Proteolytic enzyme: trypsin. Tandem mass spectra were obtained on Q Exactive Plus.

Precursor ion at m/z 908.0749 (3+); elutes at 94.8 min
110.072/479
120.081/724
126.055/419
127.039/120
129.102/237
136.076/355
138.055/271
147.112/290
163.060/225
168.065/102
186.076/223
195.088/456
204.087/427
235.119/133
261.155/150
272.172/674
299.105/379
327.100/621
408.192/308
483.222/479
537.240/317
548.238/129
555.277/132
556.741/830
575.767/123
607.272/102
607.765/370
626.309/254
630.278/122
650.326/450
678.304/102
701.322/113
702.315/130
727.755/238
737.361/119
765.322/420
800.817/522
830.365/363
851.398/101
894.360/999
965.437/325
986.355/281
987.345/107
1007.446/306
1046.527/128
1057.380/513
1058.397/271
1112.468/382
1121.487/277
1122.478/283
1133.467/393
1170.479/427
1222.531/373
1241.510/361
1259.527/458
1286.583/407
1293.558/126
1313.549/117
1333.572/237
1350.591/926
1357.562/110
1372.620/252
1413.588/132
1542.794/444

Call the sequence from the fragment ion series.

In neutral form, the 3+ precursor at m/z 908.0749 has a mass of 2721.203 Da.

We read the y series from the C-terminus, starting from water plus a proton (19.018):
y1 147.112: +128.094 = K
y2 261.155: +114.043 = N
y3 408.192: +147.037 = M(+15.99)
y? 765.322: +357.130 = a gap, not read here
y? 894.360: +129.038 = E
y? 1007.446: +113.086 = L/I
y? 1121.487: +114.041 = N
y? 1222.531: +101.044 = T
y? 1293.558: +71.027 = A
y? 1350.591: +57.033 = G
How far from the last y ion to MH+? 1371.62 = a gap, not read here

In the b series, reading runs from the N-terminus and begins at a proton (1.007):
b2 195.088: +194.081 = maybe G + H; order not shown
b? 537.240: +342.152 = a gap, not read here
b? 650.326: +113.086 = L/I
b? 737.361: +87.035 = S
b? 851.398: +114.037 = N
b? 965.437: +114.039 = N
b? 1112.468: +147.031 = M(+15.99)
b? 1259.527: +147.059 = F
b? 1372.620: +113.093 = L/I

These steps get as far as {194.081}{342.152}LSNNM(ox)FLGATNLE{357.130}M(ox)NK, leaving the gaps open. I and L are not distinguished.

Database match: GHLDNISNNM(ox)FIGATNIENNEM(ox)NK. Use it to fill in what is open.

GH weighs 194.080, for the gap of 194.081.
LDN weighs 342.154, for the gap of 342.152.
NNE weighs 357.128, for the gap of 357.130.
Peptide mass: 2721.212 Da (calculated).

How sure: 0.99
Peak assignments:
147.112	y1+
261.155	y2+
408.192	y3+
765.322	y6+
894.360	y7+
1007.446	y8+
1121.487	y9+
1222.531	y10+
1293.558	y11+
1350.591	y12+
195.088	b2+
537.240	b5+
650.326	b6+
737.361	b7+
851.398	b8+
965.437	b9+
483.222	b9++
1112.468	b10+
556.741	b10++
1259.527	b11+
630.278	b11++
1372.620	b12+
129.102	y1-H2O+
701.322	y6-CH4SO+
830.365	y7-CH4SO+
1333.572	y12-NH3+
548.238	b10-NH3++
678.304	b12-NH3++
110.072	imm(H)
120.081	imm(F)